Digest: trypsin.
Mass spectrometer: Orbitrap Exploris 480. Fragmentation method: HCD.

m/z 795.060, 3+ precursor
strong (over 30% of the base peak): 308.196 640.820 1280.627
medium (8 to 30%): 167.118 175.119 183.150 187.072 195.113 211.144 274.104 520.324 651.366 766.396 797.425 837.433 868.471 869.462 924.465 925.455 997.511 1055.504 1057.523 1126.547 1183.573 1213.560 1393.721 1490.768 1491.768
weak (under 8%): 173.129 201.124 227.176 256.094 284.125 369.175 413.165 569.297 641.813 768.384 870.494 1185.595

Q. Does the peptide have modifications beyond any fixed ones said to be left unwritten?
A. None to report.

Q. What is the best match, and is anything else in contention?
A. GESLLDTINNLSAMSADMFVVR (99%)

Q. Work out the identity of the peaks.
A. {"924.465": "y8", "175.119": "y1", "1213.560": "y11", "1126.547": "y10", "766.396": "y6", "1055.504": "y9", "837.433": "y7", "187.072": "b2", "925.455": "b9-H2O", "651.366": "y5", "274.104": "b3", "520.324": "y4", "1057.523": "b10", "256.094": "b3-H2O", "369.175": "b4-H2O"}